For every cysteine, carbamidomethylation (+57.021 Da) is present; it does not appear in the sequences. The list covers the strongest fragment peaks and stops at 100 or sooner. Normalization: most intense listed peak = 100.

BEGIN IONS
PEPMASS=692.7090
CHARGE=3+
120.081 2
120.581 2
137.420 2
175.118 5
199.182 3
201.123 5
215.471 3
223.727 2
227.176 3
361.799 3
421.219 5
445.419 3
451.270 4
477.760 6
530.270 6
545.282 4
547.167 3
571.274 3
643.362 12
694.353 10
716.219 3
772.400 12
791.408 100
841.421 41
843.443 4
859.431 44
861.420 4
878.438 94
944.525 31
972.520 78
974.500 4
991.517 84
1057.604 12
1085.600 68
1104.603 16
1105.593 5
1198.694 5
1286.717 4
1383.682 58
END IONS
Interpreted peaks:
175.118 → y1
451.270 → y3
694.353 → y5
791.408 → y6
878.438 → y7
991.517 → y8
1104.603 → y9
530.270 → b4
643.362 → b5
772.400 → b6
859.431 → b7
972.520 → b8
1085.600 → b9
1198.694 → b10
861.420 → y7-NH3
974.500 → y8-NH3
1286.717 → y11-H2O
841.421 → b7-H2O
421.219 → b7-H2O 2+
477.760 → b8-H2O 2+
944.525 → a8
1057.604 → a9
199.182 → int. LI-CO
201.123 → int. SL
227.176 → int. LI
120.081 → imm(F)
Peptide matches:
* RFPELESLIISPQDYIR	99%
Monoisotopic mass: 2075.1051 Da; Mass error: +0.0 ppm; Intensity explained: 87%; Bond coverage: 11 of 16; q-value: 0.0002; Neutral mass: 2075.105 Da; Order not fixed by the main ion series: R1-E4, Q13-D14, Y15-I16

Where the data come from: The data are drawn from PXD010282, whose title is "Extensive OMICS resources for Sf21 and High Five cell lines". Organisms in this study: Spodoptera frugiperda and Trichoplusia ni. Experimental condition: strain: High Five; material: cells; extract: tryptic peptides, high pH reversed-phase prefractionated; method: MaxQuant Andromeda peak list, HCD FTMS. Proteolytic enzyme: trypsin. Fragment peaks have been charge-reduced to 1+ wherever their charge could be determined.